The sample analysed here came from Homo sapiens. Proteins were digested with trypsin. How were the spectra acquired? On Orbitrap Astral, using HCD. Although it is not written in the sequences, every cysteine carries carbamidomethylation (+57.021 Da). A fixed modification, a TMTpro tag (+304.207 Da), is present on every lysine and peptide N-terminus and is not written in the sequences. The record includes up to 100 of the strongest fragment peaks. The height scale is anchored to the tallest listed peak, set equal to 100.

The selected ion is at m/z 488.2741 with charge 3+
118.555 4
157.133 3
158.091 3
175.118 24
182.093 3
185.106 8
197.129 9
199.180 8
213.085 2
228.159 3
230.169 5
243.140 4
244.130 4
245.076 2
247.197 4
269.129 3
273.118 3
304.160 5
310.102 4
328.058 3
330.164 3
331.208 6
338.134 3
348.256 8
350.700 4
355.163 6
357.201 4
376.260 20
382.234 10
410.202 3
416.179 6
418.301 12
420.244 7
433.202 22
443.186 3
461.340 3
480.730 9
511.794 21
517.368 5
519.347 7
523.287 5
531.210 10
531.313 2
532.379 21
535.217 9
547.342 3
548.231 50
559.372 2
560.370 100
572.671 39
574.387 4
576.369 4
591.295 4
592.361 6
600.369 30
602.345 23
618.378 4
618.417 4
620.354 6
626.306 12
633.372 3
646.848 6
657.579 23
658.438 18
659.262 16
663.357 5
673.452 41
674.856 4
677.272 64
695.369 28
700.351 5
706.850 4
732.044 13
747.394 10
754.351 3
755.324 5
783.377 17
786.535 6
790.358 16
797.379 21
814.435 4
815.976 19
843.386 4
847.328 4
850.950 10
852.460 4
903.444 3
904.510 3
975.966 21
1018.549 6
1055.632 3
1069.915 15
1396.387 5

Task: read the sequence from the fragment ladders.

The precursor has m/z 488.2741 and charge 3+, which gives a neutral mass of 1461.800 Da.

y ions, from the C-terminus, starting at water plus a proton (19.018):
y1 175.118: +156.100 = R
y2 304.160: +129.042 = E
y3 433.202: +129.042 = E
y4 548.231: +115.029 = D
y5 677.272: +129.041 = E
y6 790.358: +113.086 = L/I
y7 903.444: +113.086 = L/I
Mass difference, last y ion to MH+: 559.36 = possibly R + V, after taking off the terminal +304.21

b ladder as read from the N-terminus, with a proton (1.007) as the base:
b 560.370: +559.363 = possibly R + V, after taking off the terminal +304.21
b 673.452: +113.082 = L/I
b 786.535: +113.083 = L/I

From these steps alone: <gap 559.363>LLEDEER. Each L may be isoleucine.

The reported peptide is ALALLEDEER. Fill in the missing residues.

559.363 Da is [TMTpro]-ALA, whose residues add up to 559.365.
The whole peptide comes to 1461.800 Da, against 1461.800 measured.

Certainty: 98%
Explained peaks: 158.091 -> y1-NH3, 175.118 -> y1, 304.160 -> y2, 348.256 -> a1, 416.179 -> y3-NH3, 433.202 -> y3, 461.340 -> a2, 531.210 -> y4-NH3, 532.379 -> a3, 548.231 -> y4, 560.370 -> b3, 659.262 -> y5-H2O, 673.452 -> b4, 677.272 -> y5, 786.535 -> b5, 790.358 -> y6, 903.444 -> y7